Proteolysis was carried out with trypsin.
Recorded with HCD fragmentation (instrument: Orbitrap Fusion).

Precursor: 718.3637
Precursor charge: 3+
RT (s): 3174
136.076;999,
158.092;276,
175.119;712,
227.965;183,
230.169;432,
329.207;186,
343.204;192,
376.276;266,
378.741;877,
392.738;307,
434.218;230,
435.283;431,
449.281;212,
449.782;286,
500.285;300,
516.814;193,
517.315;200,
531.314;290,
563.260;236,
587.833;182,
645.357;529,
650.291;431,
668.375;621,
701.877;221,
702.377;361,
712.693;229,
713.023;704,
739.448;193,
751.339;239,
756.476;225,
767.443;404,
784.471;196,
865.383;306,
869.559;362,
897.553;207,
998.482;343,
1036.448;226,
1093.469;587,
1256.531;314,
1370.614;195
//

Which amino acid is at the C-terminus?
That is arginine (R).

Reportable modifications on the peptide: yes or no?
Yes, it is modified: a TMT 6/10/11-plex tag on the N-terminus.

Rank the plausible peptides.
#1 (+229.16)-MRPAVLYGGNNTSEQMR (99%)

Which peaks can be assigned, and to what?
* 175.119 = y1
* 434.218 = y3
* 563.260 = y4
* 650.291 = y5
* 751.339 = y6
* 865.383 = y7
* 1036.448 = y9
* 1093.469 = y10
* 1256.531 = y11
* 517.315 = b2
* 343.204 = b4^2
* 784.471 = b5
* 392.738 = b5^2
* 897.553 = b6
* 449.281 = b6^2
* 587.833 = b9^2
* 701.877 = b11^2
* 158.092 = y1-NH3
* 500.285 = b2-NH3
* 668.375 = b4-NH3
* 767.443 = b5-NH3
* 756.476 = a5
* 869.559 = a6
* 712.693 = p-NH3^3
* 136.076 = imm(Y)
* 230.169 = cleaved tag
* 702.377 = b11^2 M+1

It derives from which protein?
ATP-dependent RNA helicase bel (bel, Q9VHP0), residues 407 to 423; it is shared, with other genes numbering 1.

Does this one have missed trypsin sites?
It has none.

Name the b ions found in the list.
b2, b4, b5, b6, b9 and b11.